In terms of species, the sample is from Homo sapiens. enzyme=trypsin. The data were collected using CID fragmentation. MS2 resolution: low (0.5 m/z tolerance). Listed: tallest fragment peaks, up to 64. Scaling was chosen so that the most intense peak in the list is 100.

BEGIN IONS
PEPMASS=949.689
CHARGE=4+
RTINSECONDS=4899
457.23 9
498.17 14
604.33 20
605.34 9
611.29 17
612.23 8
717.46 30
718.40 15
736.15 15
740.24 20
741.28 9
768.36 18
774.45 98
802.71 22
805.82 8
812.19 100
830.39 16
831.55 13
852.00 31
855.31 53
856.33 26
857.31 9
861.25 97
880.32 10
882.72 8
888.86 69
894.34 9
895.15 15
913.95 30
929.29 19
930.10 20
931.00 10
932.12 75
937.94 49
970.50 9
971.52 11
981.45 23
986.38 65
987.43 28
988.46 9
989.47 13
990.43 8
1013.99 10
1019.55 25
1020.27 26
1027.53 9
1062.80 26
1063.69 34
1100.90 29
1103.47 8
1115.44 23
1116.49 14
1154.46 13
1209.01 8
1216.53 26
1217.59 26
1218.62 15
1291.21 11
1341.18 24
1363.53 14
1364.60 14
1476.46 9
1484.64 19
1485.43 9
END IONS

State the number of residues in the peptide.
Length: 29 residues.

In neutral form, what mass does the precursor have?
3794.727 Da [(m/z − 1.00728) × 4].

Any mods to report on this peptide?
Yes. Mods: a TMT 6/10/11-plex tag on the N-terminus and carbamidomethylation on C27.

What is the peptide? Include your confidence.
(tmt)-VQFILGTEDDDEEHIPHDLFTEMDELC(cam)YR, 0.99

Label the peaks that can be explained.
y3	498.17
y4	611.29
y5	740.24
y6	855.31
y7	986.38
y8	1115.44
y9	1216.53
y10	1363.53
b2	457.23
b3	604.33
b4	717.46
b14(2+)	929.29
b18(3+)	774.45
b21(2+)	1341.18
b23(3+)	981.45
b25(3+)	1062.80
b7-NH3	971.52
y17(2+) or b17(2+)	1103.47
b3+i	605.34
y4+i	612.23
b4+i	718.40
y5+i	741.28
y6+i	856.33
y7+i	987.43
y8+i	1116.49
y10+i	1364.60

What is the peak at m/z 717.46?
The peak at m/z 717.46 is assigned to b4, which represents the first 4 residues (VQFI), charge 1+.